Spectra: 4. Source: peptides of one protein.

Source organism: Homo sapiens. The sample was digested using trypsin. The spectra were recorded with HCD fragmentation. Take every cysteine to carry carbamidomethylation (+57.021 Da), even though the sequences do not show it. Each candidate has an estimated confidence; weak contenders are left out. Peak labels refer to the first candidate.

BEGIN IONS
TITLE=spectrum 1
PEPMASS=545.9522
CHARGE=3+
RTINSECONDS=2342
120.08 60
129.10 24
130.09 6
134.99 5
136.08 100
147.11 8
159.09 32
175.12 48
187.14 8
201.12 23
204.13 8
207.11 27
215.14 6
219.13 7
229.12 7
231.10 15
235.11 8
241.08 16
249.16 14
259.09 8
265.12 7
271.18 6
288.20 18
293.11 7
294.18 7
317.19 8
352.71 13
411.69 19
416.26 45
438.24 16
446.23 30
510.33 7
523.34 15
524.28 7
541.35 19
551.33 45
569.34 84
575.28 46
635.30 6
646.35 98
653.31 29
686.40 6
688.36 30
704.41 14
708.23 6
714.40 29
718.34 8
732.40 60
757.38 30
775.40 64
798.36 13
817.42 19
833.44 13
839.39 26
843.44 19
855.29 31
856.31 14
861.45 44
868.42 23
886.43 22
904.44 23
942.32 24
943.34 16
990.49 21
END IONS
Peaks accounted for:
175.12  y1 +R
288.20  y2 +L
416.26  y3 +Q
646.35  y5 +TE
775.40  y6 +E
904.44  y7 +E
229.12  b2 +EV
569.34  b5 +RAL
732.40  b6 +Y
861.45  b7 +E
990.49  b8 +E
271.18  y2-NH3
757.38  y6-H2O
886.43  y7-H2O
438.24  b4-H2O
551.33  b5-H2O
714.40  b6-H2O
843.44  b7-H2O
201.12  a2
541.35  a5
704.41  a6
231.10  int. ET
241.08  int. EE-H2O
259.09  int. EE
265.12  int. YE-CO
293.11  int. YE
136.08  immonium Y
Peptide: EVRALYEETEQLR, probability 99%

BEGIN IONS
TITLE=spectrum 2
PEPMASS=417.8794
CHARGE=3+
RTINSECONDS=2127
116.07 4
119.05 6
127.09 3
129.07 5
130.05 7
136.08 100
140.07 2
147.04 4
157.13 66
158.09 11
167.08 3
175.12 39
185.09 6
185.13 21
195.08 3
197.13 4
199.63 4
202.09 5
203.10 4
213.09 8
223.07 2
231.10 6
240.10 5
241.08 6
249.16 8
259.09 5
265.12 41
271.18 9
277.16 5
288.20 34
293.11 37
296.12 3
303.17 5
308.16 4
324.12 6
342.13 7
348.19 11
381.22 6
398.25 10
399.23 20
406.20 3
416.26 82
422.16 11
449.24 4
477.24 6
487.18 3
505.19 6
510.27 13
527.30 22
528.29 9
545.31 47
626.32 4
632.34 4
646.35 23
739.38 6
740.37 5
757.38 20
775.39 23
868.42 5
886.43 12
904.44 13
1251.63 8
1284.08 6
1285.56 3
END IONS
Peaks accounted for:
175.12  y1 +R
288.20  y2 +L
416.26  y3 +Q
545.31  y4 +E
646.35  y5 +T
775.39  y6 +E
904.44  y7 +E
185.13  b2 +AL
348.19  b3 +Y
158.09  y1-NH3
271.18  y2-NH3
398.25  y3-H2O
399.23  y3-NH3
527.30  y4-H2O
757.38  y6-H2O
886.43  y7-H2O
157.13  a2
626.32  parent^2+
1251.63  parent
203.10  int. ET-CO
213.09  int. ET-H2O
231.10  int. ET
241.08  int. EE-H2O
249.16  int. LY-CO
259.09  int. EE
265.12  int. YE-CO
277.16  int. LY
293.11  int. YE
406.20  int. LYE
422.16  int. YEE
136.08  immonium Y
Peptide: ALYEETEQLR, probability 99%

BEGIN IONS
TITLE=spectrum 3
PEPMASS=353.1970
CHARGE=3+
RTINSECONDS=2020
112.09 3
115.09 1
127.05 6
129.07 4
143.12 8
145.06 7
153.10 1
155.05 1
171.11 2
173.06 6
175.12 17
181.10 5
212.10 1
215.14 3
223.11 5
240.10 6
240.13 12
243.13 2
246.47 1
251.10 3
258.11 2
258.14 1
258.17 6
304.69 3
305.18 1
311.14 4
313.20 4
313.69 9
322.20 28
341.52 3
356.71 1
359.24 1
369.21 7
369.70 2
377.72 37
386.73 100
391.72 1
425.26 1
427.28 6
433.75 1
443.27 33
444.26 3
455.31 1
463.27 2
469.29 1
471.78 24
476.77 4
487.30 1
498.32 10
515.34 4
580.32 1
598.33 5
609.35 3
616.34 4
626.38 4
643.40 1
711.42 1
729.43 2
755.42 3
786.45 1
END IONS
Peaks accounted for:
175.12  y1 +R
515.34  y4 +ALR
258.17  y4^2+
643.40  y5 +Q
322.20  y5^2+
386.73  y6^2+ +E
443.27  y7^2+ +L
471.78  y8^2+ +G
173.06  b2 +DG
427.28  y3-NH3
498.32  y4-NH3
626.38  y5-NH3
313.69  y5-NH3^2+
755.42  y6-NH3
377.72  y6-H2O^2+
463.27  y8-NH3^2+
155.05  b2-H2O
145.06  a2
258.14  a3
143.12  int. GL-CO
171.11  int. GL
215.14  int. LE-CO
240.10  int. EQ-H2O
243.13  int. LE
258.11  int. EQ
469.29  int. QALR
112.09  immonium R-NH3
Peptide: DGLEQALRR, probability 99%

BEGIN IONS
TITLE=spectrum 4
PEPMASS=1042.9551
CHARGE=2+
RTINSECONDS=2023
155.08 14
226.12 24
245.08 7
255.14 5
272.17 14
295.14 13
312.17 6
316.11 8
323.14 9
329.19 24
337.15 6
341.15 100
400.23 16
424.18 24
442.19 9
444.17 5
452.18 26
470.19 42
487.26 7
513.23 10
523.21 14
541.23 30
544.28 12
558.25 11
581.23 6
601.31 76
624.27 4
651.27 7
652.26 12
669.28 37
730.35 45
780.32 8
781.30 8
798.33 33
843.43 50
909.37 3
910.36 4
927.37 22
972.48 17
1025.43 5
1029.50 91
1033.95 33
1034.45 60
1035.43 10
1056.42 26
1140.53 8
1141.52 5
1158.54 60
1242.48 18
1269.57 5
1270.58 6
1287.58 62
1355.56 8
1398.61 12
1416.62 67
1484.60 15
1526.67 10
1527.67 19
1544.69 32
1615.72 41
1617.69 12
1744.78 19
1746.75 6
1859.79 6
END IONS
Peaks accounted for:
272.17  y2 +PR
329.19  y3 +G
400.23  y4 +A
487.26  y5 +S
544.28  y6 +G
601.31  y7 +G
730.35  y8 +E
843.43  y9 +L
972.48  y10 +E
1029.50  y11 +G
1158.54  y12 +E
1287.58  y13 +E
1416.62  y14 +E
1544.69  y15 +Q
1615.72  y16 +A
1744.78  y17 +E
1859.79  y18 +D
155.08  b2 +PG
226.12  b3 +A
341.15  b4 +D
470.19  b5 +E
541.23  b6 +A
669.28  b7 +Q
798.33  b8 +E
927.37  b9 +E
1056.42  b10 +E
1242.48  b12 +GE
1355.56  b13 +L
1484.60  b14 +E
255.14  y2-NH3
312.17  y3-NH3
1140.53  y12-H2O
1269.57  y13-H2O
1398.61  y14-H2O
1526.67  y15-H2O
1527.67  y15-NH3
323.14  b4-H2O
452.18  b5-H2O
523.21  b6-H2O
651.27  b7-H2O
652.26  b7-NH3
780.32  b8-H2O
781.30  b8-NH3
442.19  a5
513.23  a6
1033.95  parent-H2O^2+
1034.45  parent-NH3^2+
245.08  int. DE
316.11  int. ADE
444.17  int. DEAQ
1270.58  y13-H2O iso1
Peptide: PGADEAQEEEGELEGGSAGPR, probability 99%

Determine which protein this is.
EF-hand calcium-binding domain-containing protein 4A (CRACR2B, Q8N4Y2).

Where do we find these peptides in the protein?
PGADEAQEEEGELEGGSAGPR (7-27), DGLEQALRR (194-202), EVRALYEETEQLR (210-222), ALYEETEQLR (213-222).

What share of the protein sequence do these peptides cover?
The sequence coverage is 43 of 399 residues, equal to 11%.